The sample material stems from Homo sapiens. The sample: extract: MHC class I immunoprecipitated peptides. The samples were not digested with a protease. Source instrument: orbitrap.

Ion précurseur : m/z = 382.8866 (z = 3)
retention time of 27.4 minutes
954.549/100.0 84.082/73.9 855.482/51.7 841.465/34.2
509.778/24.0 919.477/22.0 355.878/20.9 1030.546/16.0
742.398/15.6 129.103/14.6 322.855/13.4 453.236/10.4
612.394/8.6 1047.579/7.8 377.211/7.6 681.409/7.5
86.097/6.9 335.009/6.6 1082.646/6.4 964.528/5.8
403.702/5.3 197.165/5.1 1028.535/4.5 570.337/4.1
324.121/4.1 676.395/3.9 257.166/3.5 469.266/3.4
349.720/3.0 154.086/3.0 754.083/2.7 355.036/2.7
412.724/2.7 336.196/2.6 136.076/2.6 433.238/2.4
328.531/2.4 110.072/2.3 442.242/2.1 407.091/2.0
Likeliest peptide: KLNDRVM[Oxidation]RV
Certainty: 90%
Modified residues: oxidation on M7; Molecular formula: C47H87N17O14S; Precursor mass error: +3.5 ppm; Backbone bonds with an ion: 3 of 8; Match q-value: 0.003; Protein's organism: Homo sapiens; Observed mass: 1145.638 Da
Assigned peaks:
84.082	K-NH3 immonium
86.097	L/I immonium
377.211	precursor-NH3 3+
453.236	y7 2+
509.778	y8 2+
612.394	y5-CH4SO
676.395	y5
841.465	y7-CH4SO
954.549	y8-CH4SO